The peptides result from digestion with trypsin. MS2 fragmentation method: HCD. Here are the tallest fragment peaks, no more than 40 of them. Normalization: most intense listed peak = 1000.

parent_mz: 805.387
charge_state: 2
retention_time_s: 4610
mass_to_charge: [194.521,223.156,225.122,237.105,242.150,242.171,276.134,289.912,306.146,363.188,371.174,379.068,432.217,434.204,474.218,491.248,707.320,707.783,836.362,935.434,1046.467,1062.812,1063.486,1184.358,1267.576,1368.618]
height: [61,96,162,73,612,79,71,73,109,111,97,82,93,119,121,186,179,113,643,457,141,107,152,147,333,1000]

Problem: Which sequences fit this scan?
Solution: LQTGFQVETDQTDK [99%]

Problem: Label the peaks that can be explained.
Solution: y3 +TDK (363.188) | y4 +Q (491.248) | y6 +TD (707.320) | y7 +E (836.362) | y8 +V (935.434) | y9 +Q (1063.486) | y11 +GF (1267.576) | y12 +T (1368.618) | b2 +LQ (242.150) | y4-NH3 (474.218) | y9-NH3 (1046.467) | b2-NH3 (225.122) | internal-FQ (276.134) | internal-TGF (306.146) | internal-QTGF (434.204)